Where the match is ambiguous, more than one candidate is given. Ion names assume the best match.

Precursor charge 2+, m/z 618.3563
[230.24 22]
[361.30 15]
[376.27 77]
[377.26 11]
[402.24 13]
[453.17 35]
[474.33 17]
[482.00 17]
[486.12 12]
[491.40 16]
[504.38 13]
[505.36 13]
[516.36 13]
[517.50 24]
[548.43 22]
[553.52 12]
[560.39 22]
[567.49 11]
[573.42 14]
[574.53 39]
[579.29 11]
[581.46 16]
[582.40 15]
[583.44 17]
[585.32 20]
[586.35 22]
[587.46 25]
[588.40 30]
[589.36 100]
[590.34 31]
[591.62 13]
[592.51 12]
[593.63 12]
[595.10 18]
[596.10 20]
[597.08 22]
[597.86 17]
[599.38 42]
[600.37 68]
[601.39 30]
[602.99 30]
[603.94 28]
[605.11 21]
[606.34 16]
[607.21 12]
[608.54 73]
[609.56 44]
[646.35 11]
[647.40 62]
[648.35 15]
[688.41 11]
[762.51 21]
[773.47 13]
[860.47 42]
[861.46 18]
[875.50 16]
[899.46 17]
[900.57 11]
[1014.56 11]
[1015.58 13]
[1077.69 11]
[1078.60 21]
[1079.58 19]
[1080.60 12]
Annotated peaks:
  361.30 b1
  376.27 y1
  377.26 y1 isotope
  474.33 b2
  491.40 y2
  548.43 y3
  589.36 b3
  590.34 b3 isotope
  647.40 y4
  648.35 y4 isotope
  688.41 b4
  762.51 y5
  860.47 b6
  861.46 b6 isotope
  875.50 y6
Best match: [TMT6plex]-MIDVGDK[TMT6plex] [99%]
Mods: a TMT 6/10/11-plex tag on the N-terminus and a TMT 6/10/11-plex tag on K7
Molecular formula: C48[13C]8H96N10[15N]2O16S
Error: -1.3 ppm
Share of listed intensity explained: 31%
Residues whose order the peaks leave open: none

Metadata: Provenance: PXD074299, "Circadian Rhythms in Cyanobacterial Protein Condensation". Sample organism: Synechococcus elongatus PCC 7942 = FACHB-805. Recorded for this sample: strain: PCC 7942; time: dawn; extract: insoluble pellet fraction. Proteins were digested with trypsin. Instrument: Orbitrap Fusion Lumos, CID. Fragment tolerance: 0.5 m/z.